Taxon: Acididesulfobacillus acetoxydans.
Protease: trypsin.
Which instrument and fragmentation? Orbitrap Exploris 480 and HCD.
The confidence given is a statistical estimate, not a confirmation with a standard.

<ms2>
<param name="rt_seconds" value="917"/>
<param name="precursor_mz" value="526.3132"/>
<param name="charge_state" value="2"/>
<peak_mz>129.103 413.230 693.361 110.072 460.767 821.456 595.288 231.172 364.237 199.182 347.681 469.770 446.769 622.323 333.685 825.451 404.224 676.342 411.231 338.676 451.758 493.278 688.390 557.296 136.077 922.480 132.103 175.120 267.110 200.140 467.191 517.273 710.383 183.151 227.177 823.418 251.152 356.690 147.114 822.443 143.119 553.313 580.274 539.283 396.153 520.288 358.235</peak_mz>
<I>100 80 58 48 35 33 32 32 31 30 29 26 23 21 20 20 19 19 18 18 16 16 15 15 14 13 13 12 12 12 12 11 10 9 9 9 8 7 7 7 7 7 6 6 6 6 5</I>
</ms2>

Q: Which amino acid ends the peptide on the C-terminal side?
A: Leucine or isoleucine, written L/I.

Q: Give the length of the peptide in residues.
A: Length: 9 residues.

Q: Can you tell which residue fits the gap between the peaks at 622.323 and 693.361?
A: Subtraction gives 71.038, which matches the residue mass of alanine (A) (71.037).

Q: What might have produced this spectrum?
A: LLHEEAKVL, 99%

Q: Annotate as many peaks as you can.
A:
  110.072 Imm-H
  132.103 y1
  199.182 a2
  200.140 internal-AK
  227.177 b2
  231.172 y2
  251.152 internal-LH
  267.110 internal-HE
  364.237 b3
  396.153 internal-HEE
  404.224 y7-H2O++
  411.231 b7++
  413.230 y7++
  451.758 b8-H2O++
  460.767 b8++
  467.191 internal-HEEA
  469.770 y8++
  493.278 b4
  622.323 b5
  688.390 y6
  693.361 b6
  821.456 b7
  825.451 y7

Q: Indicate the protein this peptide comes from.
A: Electron transfer flavoprotein subunit beta (DEACI_0459, A0A8S0X370), residues 249 to 257.

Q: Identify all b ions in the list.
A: b2, b3, b4, b5, b6, b7 and b8.

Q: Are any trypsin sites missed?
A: Count: 1. Location: after K7.

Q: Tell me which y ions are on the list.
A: y1, y2, y6, y7 and y8.